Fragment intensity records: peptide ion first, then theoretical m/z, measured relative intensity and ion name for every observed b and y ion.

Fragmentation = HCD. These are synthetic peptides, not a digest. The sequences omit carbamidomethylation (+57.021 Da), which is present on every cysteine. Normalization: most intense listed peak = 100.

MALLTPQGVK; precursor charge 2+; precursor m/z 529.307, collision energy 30
147.113	2.25 = y1
203.085	89.99 = b2
303.203	4.75 = y3
316.169	62.35 = b3
528.314	70.07 = y5
530.301	3.06 = b5
629.362	100.00 = y6
742.446	94.14 = y7
855.530	84.38 = y8
926.567	41.53 = y9

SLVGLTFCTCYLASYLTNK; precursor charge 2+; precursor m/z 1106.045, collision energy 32
147.113	12.20 = y1
201.123	100.00 = b2
261.156	39.40 = y2
300.192	24.11 = b3
357.213	59.62 = b4
362.203	74.66 = y3
470.297	16.13 = b5
475.287	56.49 = y4
571.345	12.77 = b6
638.351	46.19 = y5
718.413	3.06 = b7
725.383	84.18 = y6
747.342	3.09 = y12++
796.420	82.28 = y7
909.504	34.62 = y8
1072.567	28.39 = y9
1232.598	30.40 = y10
1333.646	42.38 = y11
1493.676	46.90 = y12
1640.745	39.82 = y13
1741.792	30.54 = y14
1911.898	6.47 = y16

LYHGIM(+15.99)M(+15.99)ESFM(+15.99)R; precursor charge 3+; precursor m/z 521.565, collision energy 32
175.119	21.83 = y1
235.115	5.55 = y3++
277.155	7.76 = b2
278.631	5.44 = y4++
322.154	15.42 = y2
343.152	1.30 = y5++
366.181	32.01 = b6++
414.214	29.69 = b3
416.670	2.37 = y6++
439.699	9.52 = b7++
469.223	47.53 = y3
471.235	37.26 = b4
490.188	3.56 = y7++
504.220	2.65 = b8++
556.255	100.00 = y4
584.319	46.95 = b5
643.770	8.87 = y10++
685.297	40.31 = y5
725.302	2.71 = y11++
731.354	42.29 = b6
832.333	12.37 = y6
878.390	6.69 = b7
1149.474	2.42 = y9